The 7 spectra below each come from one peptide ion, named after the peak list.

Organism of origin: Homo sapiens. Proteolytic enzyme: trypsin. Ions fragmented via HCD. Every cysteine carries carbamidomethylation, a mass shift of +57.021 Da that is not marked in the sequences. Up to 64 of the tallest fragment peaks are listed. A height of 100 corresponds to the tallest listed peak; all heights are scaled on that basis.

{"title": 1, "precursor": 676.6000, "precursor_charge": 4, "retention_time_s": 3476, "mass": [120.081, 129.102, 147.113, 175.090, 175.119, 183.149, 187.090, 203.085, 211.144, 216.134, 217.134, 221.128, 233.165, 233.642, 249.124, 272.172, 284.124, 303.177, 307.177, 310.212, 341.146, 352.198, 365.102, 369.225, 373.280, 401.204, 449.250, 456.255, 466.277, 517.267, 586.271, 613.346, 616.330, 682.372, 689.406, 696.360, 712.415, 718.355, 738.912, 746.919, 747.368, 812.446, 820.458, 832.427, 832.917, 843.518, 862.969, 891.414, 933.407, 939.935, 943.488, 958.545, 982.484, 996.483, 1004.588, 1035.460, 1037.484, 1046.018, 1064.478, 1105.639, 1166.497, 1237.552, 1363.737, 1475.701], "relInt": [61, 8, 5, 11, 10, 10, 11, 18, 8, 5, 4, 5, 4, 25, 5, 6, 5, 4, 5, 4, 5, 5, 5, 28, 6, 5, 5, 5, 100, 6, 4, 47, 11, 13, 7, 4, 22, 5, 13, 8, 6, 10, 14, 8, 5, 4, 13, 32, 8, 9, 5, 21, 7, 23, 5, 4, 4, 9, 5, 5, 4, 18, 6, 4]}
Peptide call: SKATEVMADMFDGRLEPIVFPPPR
ID confidence: almost certain
Other contenders: -
Mods: none
Monoisotopic mass: 2702.3560 Da
Error: +5.5 ppm
Species: Homo sapiens
Peak identities: 175.119: y1 | 272.172: y2 | 369.225: y3 | 466.277: y4 | 233.642: y4²⁺ | 613.346: y5 | 307.177: y5²⁺ | 712.415: y6 | 689.406: y12²⁺ | 746.919: y13²⁺ | 820.458: y14²⁺ | 943.488: y16²⁺ | 216.134: b2 | 517.267: b5 | 616.330: b6 | 747.368: b7 | 1064.478: b10 | 891.414: b16²⁺ | 939.935: b17²⁺ | 996.483: b18²⁺ | 1046.018: b19²⁺ | 352.198: y3-NH3 | 449.250: y4-NH3 | 175.090: internal MA-CO | 183.149: internal PI-CO | 203.085: internal MA | 211.144: internal PI | 310.212: internal PIV | 401.204: internal ATEV | 456.255: internal GRLE | 120.081: F immonium

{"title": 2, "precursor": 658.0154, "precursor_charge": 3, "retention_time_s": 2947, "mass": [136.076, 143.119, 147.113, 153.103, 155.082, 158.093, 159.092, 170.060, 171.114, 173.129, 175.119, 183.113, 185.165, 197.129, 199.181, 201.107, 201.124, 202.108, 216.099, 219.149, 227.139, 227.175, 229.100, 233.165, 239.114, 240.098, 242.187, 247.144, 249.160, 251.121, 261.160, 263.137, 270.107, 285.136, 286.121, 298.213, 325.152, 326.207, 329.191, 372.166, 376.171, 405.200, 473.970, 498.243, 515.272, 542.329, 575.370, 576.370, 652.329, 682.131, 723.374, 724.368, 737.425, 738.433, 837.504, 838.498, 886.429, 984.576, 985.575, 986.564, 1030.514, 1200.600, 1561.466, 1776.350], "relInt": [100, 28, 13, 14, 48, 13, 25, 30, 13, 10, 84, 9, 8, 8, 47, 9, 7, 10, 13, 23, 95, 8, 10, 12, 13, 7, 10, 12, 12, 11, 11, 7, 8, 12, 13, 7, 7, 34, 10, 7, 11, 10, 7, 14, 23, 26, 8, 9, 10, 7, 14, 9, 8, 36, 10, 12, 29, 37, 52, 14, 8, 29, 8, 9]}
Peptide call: ILGPMFISQVYAHWGPR
ID confidence: almost certain
Other contenders: -
Mods: none
Monoisotopic mass: 1971.0189 Da
Error: +2.8 ppm
Species: Homo sapiens
Peak identities: 175.119: y1 | 329.191: y3 | 515.272: y4 | 652.329: y5 | 723.374: y6 | 886.429: y7 | 1200.600: y10 | 227.175: b2 | 158.093: y1-NH3 | 498.243: y4-NH3 | 199.181: a2 | 286.121: internal GPM | 372.166: internal YAH | 376.171: internal PMF | 136.076: Y immonium | 159.092: W immonium

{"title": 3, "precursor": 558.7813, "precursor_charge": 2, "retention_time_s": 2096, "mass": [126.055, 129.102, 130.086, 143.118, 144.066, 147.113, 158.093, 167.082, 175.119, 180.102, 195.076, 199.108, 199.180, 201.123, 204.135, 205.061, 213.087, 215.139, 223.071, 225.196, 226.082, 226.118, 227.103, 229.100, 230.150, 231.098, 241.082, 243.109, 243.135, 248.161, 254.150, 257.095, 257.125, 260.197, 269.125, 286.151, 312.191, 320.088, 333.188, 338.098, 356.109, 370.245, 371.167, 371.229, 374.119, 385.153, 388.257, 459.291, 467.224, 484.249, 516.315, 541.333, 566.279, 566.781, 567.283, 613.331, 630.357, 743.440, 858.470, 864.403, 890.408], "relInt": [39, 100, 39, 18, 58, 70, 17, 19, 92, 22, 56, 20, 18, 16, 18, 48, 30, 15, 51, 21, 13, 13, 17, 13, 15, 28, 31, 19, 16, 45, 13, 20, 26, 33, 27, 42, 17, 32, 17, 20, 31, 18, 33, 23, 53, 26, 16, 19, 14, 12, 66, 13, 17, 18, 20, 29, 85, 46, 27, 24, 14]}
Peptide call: (+42.01)-ESDLNGAQIK
ID confidence: almost certain
Other contenders: -
Mods: acetylation on the N-terminus
Monoisotopic mass: 1115.5459 Da
Error: +2.0 ppm
Species: Homo sapiens
Peak identities: 147.113: y1 | 260.197: y2 | 388.257: y3 | 459.291: y4 | 516.315: y5 | 630.357: y6 | 743.440: y7 | 858.470: y8 | 374.119: b3 | 129.102: y1-H2O | 130.086: y1-NH3 | 370.245: y3-H2O | 371.229: y3-NH3 | 613.331: y6-NH3 | 241.082: b2-H2O | 356.109: b3-H2O | 144.066: a1 | 231.098: a2 | 243.109: internal NGA | 257.125: internal GAQ | 371.167: internal NGAQ

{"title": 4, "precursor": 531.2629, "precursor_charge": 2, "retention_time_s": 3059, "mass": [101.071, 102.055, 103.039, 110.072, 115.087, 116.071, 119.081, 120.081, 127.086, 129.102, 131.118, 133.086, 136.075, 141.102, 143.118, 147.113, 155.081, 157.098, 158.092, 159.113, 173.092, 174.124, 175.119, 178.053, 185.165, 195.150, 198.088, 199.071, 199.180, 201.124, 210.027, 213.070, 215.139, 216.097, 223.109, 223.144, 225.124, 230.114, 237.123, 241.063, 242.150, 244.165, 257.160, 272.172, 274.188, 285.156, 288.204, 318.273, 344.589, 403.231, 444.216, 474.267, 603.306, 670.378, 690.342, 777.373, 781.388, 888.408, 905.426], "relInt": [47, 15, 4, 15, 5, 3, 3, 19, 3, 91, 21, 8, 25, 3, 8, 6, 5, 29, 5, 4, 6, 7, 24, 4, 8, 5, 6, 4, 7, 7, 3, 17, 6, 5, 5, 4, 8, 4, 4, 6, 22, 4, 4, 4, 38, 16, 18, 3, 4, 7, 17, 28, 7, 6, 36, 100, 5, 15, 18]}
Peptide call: (+43.01)-LQSSEAEVR
ID confidence: almost certain
Other contenders: -
Mods: carbamylation on the N-terminus
Monoisotopic mass: 1060.5149 Da
Error: -3.4 ppm
Species: Homo sapiens
Peak identities: 175.119: y1 | 274.188: y2 | 403.231: y3 | 474.267: y4 | 603.306: y5 | 690.342: y6 | 777.373: y7 | 905.426: y8 | 157.098: b1 | 285.156: b2 | 158.092: y1-NH3 | 888.408: y8-NH3 | 444.216: y8-H2O²⁺ | 129.102: a1 | 257.160: a2 | 198.088: internal QS-H2O | 216.097: internal QS | 101.071: Q immonium | 102.055: E immonium

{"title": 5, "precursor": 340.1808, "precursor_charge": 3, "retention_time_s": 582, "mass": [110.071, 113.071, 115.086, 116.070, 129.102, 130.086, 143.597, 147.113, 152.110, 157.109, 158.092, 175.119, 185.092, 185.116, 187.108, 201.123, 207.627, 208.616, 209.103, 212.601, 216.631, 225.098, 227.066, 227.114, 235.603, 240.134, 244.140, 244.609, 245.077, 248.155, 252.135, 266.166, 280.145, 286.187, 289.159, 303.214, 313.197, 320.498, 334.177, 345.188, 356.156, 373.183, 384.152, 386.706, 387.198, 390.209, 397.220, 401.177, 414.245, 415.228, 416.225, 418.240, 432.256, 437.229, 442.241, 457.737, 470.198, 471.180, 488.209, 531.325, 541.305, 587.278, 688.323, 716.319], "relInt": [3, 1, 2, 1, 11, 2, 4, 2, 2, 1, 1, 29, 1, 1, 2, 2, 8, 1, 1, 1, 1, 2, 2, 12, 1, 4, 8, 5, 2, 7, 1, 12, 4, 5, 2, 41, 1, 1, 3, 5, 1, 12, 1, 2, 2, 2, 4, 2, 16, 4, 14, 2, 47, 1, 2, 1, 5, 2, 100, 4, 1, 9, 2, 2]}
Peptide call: SREDVEKR
ID confidence: almost certain
Other contenders: -
Mods: none
Monoisotopic mass: 1017.5203 Da
Error: +0.2 ppm
Species: Homo sapiens
Peak identities: 175.119: y1 | 303.214: y2 | 152.110: y2²⁺ | 432.256: y3 | 216.631: y3²⁺ | 531.325: y4 | 266.166: y4²⁺ | 244.140: b2 | 373.183: b3 | 488.209: b4 | 244.609: b4²⁺ | 587.278: b5 | 716.319: b6 | 157.109: y1-H2O | 158.092: y1-NH3 | 286.187: y2-NH3 | 143.597: y2-NH3²⁺ | 414.245: y3-H2O | 415.228: y3-NH3 | 207.627: y3-H2O²⁺ | 457.737: y7-NH3²⁺ | 227.114: b2-NH3 | 356.156: b3-NH3 | 470.198: b4-H2O | 471.180: b4-NH3 | 235.603: b4-H2O²⁺ | 345.188: a3 | 688.323: a6 | 334.177: parent-H2O³⁺ | 227.066: internal ED-H2O | 245.077: internal ED | 401.177: internal RED

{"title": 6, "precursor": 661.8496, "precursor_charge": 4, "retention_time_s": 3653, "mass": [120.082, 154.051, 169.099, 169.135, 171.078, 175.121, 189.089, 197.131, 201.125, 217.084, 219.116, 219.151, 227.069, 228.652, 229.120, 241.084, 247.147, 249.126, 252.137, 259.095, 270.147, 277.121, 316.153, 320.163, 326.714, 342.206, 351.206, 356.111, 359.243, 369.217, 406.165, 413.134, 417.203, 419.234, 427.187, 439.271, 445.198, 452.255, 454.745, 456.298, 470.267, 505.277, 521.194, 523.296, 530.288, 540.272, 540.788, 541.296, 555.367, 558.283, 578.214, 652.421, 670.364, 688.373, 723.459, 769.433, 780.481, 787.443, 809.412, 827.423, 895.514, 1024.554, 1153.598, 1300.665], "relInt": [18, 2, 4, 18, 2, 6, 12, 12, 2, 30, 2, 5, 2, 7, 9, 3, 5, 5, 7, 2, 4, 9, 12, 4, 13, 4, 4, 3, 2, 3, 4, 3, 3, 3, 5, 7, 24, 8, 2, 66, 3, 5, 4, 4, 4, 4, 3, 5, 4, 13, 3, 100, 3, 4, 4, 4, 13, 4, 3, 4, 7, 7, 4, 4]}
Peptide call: SEVEIPATVTAFVFEEDGAPVPALR
ID confidence: almost certain
Other contenders: -
Mods: none
Monoisotopic mass: 2643.3432 Da
Error: +9.9 ppm
Species: Homo sapiens
Peak identities: 175.121: y1 | 359.243: y3 | 456.298: y4 | 228.652: y4²⁺ | 555.367: y5 | 652.421: y6 | 326.714: y6²⁺ | 723.459: y7 | 780.481: y8 | 895.514: y9 | 1024.554: y10 | 1153.598: y11 | 1300.665: y12 | 217.084: b2 | 316.153: b3 | 445.198: b4 | 558.283: b5 | 827.423: b8 | 439.271: y4-NH3 | 427.187: b4-H2O | 540.272: b5-H2O | 189.089: a2 | 417.203: a4 | 530.288: a5 | 169.099: internal PA | 169.135: internal PV-CO | 197.131: internal PV | 201.125: internal TV | 219.116: internal AF | 219.151: internal FV-CO | 229.120: internal EV | 241.084: internal EE-H2O | 247.147: internal FV | 249.126: internal FE-CO | 252.137: internal PAT-H2O | 259.095: internal EE | 270.147: internal PAT | 277.121: internal FE | 320.163: internal TAF | 342.206: internal VEI | 369.217: internal PATV | 406.165: internal FEE | 419.234: internal VTAF | 470.267: internal PATVT | 521.194: internal FEED | 120.082: F immonium

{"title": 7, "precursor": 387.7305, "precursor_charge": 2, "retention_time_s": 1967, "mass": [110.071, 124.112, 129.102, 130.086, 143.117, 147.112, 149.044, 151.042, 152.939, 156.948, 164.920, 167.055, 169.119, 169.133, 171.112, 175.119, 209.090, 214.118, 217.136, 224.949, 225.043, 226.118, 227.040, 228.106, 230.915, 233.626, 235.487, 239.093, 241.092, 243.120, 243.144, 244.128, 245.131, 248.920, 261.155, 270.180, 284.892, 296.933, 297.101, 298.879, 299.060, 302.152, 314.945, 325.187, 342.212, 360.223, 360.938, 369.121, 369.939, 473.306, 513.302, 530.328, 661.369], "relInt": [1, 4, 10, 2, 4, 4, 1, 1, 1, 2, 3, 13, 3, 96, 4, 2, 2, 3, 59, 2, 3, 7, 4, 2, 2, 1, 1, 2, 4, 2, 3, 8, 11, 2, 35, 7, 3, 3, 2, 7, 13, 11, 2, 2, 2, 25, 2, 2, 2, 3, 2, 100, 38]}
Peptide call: LMGIVNK
ID confidence: almost certain
Other contenders: -
Mods: none
Monoisotopic mass: 773.4469 Da
Error: -0.6 ppm
Species: Homo sapiens
Peak identities: 147.112: y1 | 261.155: y2 | 360.223: y3 | 473.306: y4 | 530.328: y5 | 661.369: y6 | 245.131: b2 | 302.152: b3 | 129.102: y1-H2O | 130.086: y1-NH3 | 243.144: y2-H2O | 244.128: y2-NH3 | 342.212: y3-H2O | 513.302: y5-NH3 | 217.136: a2 | 143.117: internal GI-CO | 171.112: internal GI | 214.118: internal VN | 270.180: internal GIV